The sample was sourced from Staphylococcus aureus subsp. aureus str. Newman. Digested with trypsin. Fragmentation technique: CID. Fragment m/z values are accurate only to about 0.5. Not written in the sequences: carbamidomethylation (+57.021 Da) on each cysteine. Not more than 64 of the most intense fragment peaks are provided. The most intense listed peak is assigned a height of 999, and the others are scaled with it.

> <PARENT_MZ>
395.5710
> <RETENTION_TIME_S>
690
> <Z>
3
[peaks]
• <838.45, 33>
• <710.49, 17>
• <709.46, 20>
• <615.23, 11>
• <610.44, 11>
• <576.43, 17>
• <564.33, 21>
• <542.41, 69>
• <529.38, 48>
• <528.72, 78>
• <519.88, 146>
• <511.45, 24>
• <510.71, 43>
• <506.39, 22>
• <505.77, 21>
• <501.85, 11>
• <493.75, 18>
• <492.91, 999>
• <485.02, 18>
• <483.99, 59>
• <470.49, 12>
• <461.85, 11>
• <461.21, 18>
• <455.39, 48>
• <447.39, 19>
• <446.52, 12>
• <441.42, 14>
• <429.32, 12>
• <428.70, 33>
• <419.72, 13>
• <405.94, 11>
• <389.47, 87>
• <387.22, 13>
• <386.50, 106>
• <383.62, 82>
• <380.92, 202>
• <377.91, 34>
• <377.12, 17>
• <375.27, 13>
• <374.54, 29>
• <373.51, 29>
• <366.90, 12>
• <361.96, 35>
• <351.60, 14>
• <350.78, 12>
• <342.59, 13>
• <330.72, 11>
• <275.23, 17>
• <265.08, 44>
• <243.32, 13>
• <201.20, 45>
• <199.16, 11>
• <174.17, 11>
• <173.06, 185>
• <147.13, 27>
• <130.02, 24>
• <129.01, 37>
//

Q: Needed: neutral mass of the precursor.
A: The neutral mass is 1183.691 Da, from (m/z − 1.00728) × 3.

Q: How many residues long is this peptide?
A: The peptide has 10 residues.

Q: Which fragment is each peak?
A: 147.13 is y1 +K, 428.70 is y7(2+), 492.91 is y8(2+) +K, 542.41 is y9(2+) +V, 201.20 is b2 +TV, 455.39 is b8(2+), 519.88 is b9(2+) +E, 129.01 is y1-H2O, 838.45 is y7-H2O, 564.33 is b5-H2O, 173.06 is a2, 389.47 is prec-H2O(3+)

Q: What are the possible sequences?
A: TVKRPEVVEK (0.99)

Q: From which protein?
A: Transcription elongation factor GreA (greA, A6QHF1), residues 26 to 35.

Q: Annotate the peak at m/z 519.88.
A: m/z 519.88 = b9(2+); the first 9 residues (TVKRPEVVE), charge 2+.

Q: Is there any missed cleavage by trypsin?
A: 1, C-terminal to K3.

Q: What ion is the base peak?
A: m/z 492.91 is labelled y8(2+), which refers to the last 8 residues (KRPEVVEK), charge 2+.